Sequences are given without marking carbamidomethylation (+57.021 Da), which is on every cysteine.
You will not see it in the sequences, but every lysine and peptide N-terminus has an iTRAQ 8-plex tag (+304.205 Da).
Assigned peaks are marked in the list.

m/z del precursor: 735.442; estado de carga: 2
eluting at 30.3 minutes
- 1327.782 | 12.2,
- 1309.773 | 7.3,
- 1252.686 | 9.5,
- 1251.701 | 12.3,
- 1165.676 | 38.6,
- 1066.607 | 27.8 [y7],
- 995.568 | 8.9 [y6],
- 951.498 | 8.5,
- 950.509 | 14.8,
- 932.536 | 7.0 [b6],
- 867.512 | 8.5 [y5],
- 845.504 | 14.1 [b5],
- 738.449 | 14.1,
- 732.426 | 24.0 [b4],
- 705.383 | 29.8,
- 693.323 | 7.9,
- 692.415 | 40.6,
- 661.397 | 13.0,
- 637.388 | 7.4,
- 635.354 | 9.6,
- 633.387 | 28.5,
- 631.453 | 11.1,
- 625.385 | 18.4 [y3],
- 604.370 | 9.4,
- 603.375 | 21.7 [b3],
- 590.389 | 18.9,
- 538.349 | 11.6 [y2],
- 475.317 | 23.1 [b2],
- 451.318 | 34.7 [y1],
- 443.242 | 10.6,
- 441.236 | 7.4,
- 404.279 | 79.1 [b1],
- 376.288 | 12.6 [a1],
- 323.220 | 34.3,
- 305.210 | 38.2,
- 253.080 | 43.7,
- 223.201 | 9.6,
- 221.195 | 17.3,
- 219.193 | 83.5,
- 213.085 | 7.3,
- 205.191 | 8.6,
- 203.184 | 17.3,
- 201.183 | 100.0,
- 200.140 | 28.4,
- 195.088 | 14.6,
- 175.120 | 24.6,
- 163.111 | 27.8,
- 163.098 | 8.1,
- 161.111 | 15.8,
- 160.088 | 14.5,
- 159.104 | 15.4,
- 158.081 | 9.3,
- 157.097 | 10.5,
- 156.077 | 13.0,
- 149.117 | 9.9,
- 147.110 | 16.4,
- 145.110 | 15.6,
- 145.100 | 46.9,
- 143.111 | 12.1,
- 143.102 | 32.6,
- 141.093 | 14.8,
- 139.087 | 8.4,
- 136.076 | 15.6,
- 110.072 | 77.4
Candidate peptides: {"VAQEISSK": "99%"}
PTMs: only the fixed ones
Formula: C50[13C]14H112N16[15N]2O20
Intensity explained: 21%
Organism: Penaeus vannamei
Measured neutral mass: 1468.869 Da

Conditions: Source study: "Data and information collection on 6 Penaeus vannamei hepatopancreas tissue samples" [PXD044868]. The sample material stems from Penaeus vannamei. The sample: material: hepatopancreas; treatment: white spot syndrome virus infection; time: 12 h post infection. Digestion of the proteins employed trypsin. Instrument of acquisition: Q Exactive HF.